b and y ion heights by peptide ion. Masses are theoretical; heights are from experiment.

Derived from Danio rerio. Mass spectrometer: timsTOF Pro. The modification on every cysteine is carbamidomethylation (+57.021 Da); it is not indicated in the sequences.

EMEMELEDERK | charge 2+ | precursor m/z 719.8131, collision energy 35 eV
-----
	261.090	5269 [b2]
	303.214	2534 [y2]
	390.133	10000 [b3]
	432.257	8999 [y3]
	521.173	2333 [b4]
	547.283	3733 [y4]
	650.216	2067 [b5]
	676.326	7935 [y5]
	763.300	600 [b6]
	789.410	2800 [y6]
	892.343	2067 [b7]
	918.453	4333 [y7]
	1007.370	1866 [b8]
	1049.493	3333 [y8]
	1178.536	1666 [y9]
	1292.513	1733 [b10]
	1309.576	1934 [y10]
-----

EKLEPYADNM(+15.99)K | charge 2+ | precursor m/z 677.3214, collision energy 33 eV
-----
	258.145	1428 [b2]
	294.148	1685 [y2]
	371.229	5459 [b3]
	408.191	2417 [y3]
	500.271	7690 [b4]
	523.218	2197 [y4]
	594.255	3992 [y5]
	597.324	366 [b5]
	757.319	330 [y6]
	760.388	879 [b6]
	831.425	1392 [b7]
	854.371	10000 [y7]
	946.452	2161 [b8]
	983.414	1282 [y8]
	1060.495	403 [b9]
	1096.498	1831 [y9]
-----

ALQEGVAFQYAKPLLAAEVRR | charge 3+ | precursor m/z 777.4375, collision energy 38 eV
-----
	185.128	154 [b2]
	215.648	304 [y3++]
	280.169	280 [y4++]
	313.187	2542 [b3]
	315.688	145 [y5++]
	331.220	178 [y2]
	351.206	391 [y6++]
	407.748	174 [y7++]
	430.288	367 [y3]
	442.230	848 [b4]
	464.290	294 [y8++]
	499.251	1427 [b5]
	512.817	747 [y9++]
	559.331	222 [y4]
	576.864	598 [y10++]
	598.320	521 [b6]
	612.383	752 [y11++]
	630.368	656 [y5]
	669.357	506 [b7]
	693.914	2300 [y12++]
	701.405	405 [y6]
	702.370	434 [b13++]
	757.944	1417 [y13++]
	758.912	116 [b14++]
	814.489	43 [y7]
	816.425	256 [b8]
	831.478	4802 [y14++]
	850.972	53 [b16++]
	866.996	10000 [y15++]
	886.491	96 [b17++]
	916.531	1370 [y16++]
	927.573	178 [y8]
	944.484	87 [b9]
	945.041	3823 [y17++]
	1000.546	463 [b19++]
	1009.563	7852 [y18++]
	1024.626	709 [y9]
	1073.592	1215 [y19++]
	1078.597	72 [b20++]
	1107.547	92 [b10]
	1130.134	116 [y20++]
	1152.721	43 [y10]
	1223.758	149 [y11]
	1386.822	154 [y12]
	1516.816	202 [b14]
-----

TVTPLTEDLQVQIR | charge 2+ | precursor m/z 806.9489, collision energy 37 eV
-----
	288.203	8735 [y2]
	302.171	10000 [b3]
	399.224	2532 [b4]
	416.262	1140 [y3]
	512.308	5825 [b5]
	515.330	5947 [y4]
	613.356	1393 [b6]
	643.389	7593 [y5]
	742.398	8862 [b7]
	756.473	4304 [y6]
	871.500	8101 [y7]
	1000.542	6455 [y8]
	1098.568	3037 [b10]
	1101.590	2913 [y9]
	1197.636	6328 [b11]
	1214.674	6709 [y10]
	1311.727	4304 [y11]
-----